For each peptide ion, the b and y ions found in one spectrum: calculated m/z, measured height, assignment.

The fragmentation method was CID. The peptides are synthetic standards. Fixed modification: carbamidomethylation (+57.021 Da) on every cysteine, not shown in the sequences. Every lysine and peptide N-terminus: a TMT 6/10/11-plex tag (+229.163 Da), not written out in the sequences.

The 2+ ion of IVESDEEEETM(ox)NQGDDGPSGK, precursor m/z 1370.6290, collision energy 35
433.297;30 (y2)
442.323;20 (b2)
520.329;20 (y3)
571.365;80 (b3)
617.382;50 (y4)
658.397;30 (b4)
674.403;999 (y5)
675.812;410 (y11++)
773.424;310 (b5)
789.430;260 (y6)
790.857;130 (y13++)
902.467;90 (b6)
904.457;40 (y7)
961.479;120 (y8)
1031.509;110 (b7)
1089.537;30 (y9)
1160.552;130 (b8)
1203.580;100 (y10)
1289.595;180 (b9)
1350.616;10 (y11)
1390.642;40 (b10)
1451.663;60 (y12)
1537.678;30 (b11)
1580.706;30 (y13)
1651.721;20 (b12)
1709.749;20 (y14)
1779.779;40 (b13)
1836.801;10 (b14)
1838.791;20 (y15)
1951.828;70 (b15)
1967.834;30 (y16)

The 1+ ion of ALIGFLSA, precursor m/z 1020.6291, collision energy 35
301.207;70 (b1)
414.291;290 (b2)
527.375;380 (b3)
584.397;380 (b4)
720.429;20 (y7)
731.465;949 (b5)
844.549;999 (b6)
931.581;569 (b7)

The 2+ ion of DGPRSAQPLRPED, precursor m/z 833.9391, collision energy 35
345.197;50 (b1)
633.333;50 (y11++)
654.373;140 (b10++)
655.372;20 (b4)
661.844;999 (y12++)
702.899;20 (b11++)
726.378;20 (y6)
767.420;290 (b12++)
813.442;30 (b6)
941.500;20 (b7)
1012.506;20 (y9)
1322.681;40 (y12)

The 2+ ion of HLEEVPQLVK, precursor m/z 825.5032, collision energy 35
367.229;200 (b1)
376.276;300 (y1)
475.344;140 (y2)
480.313;180 (b2)
531.793;10 (b7++)
588.428;100 (y3)
609.356;250 (b3)
642.392;20 (y9++)
716.487;30 (y4)
738.398;769 (b4)
813.540;999 (y5)
837.467;559 (b5)
912.608;260 (y6)
934.520;10 (b6)
1041.651;210 (y7)
1062.578;60 (b7)
1170.693;220 (y8)
1175.662;90 (b8)
1274.731;180 (b9)
1283.777;230 (y9)

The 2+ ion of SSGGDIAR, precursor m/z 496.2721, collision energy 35
175.119;140 (y1)
246.156;10 (y2)
317.202;40 (b1)
359.240;829 (y3)
404.234;40 (b2)
461.256;10 (b3)
474.267;100 (y4)
518.277;20 (b4)
588.310;30 (y6)
633.304;999 (b5)
675.342;60 (y7)
746.388;150 (b6)
817.425;150 (b7)

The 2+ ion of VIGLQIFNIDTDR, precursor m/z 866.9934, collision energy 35
290.146;10 (y2)
329.239;629 (b1)
391.194;769 (y3)
442.323;490 (b2)
499.344;460 (b3)
506.221;160 (y4)
612.428;440 (b4)
619.305;70 (y5)
733.348;250 (y6)
740.487;709 (b5)
853.571;470 (b6)
880.416;400 (y7)
993.500;300 (y8)
1000.639;260 (b7)
1114.682;240 (b8)
1121.559;330 (y9)
1227.766;260 (b9)
1234.643;150 (y10)
1291.664;799 (y11)
1342.793;799 (b10)
1404.748;999 (y12)
1443.841;30 (b11)
1558.868;539 (b12)

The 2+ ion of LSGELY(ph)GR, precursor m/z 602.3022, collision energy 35
175.119;50 (y1)
232.140;40 (y2)
343.254;519 (b1)
430.286;280 (b2)
431.179;60 (y7++)
475.170;160 (y3)
487.308;150 (b3)
588.254;759 (y4)
616.350;799 (b4)
717.297;20 (y5)
729.434;609 (b5)
774.318;450 (y6)
861.350;999 (y7)
972.464;340 (b6)
1029.486;390 (b7)

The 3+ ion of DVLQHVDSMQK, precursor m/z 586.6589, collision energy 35
318.191;10 (y3++)
345.197;50 (b1)
376.276;340 (y1)
411.737;949 (b5++)
444.266;60 (b2)
461.271;659 (b6++)
468.755;20 (y6++)
504.334;549 (y2)
518.785;929 (b7++)
537.284;250 (y7++)
557.350;120 (b3)
562.301;480 (b8++)
601.313;40 (y8++)
627.821;60 (b9++)
635.375;240 (y3)
657.856;50 (y9++)
685.408;759 (b4)
691.850;290 (b10++)
707.390;30 (y10++)
722.407;400 (y4)
822.467;130 (b5)
837.434;999 (y5)
921.536;10 (b6)
936.502;170 (y6)
1073.561;10 (y7)

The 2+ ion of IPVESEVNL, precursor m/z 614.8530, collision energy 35
246.145;329 (y2)
343.254;253 (b1)
345.213;76 (y3)
474.256;25 (y4)
539.375;126 (b3)
561.288;63 (y5)
668.418;202 (b4)
690.330;38 (y6)
755.450;101 (b5)
884.493;607 (b6)
886.452;139 (y8)
983.561;999 (b7)
1097.604;38 (b8)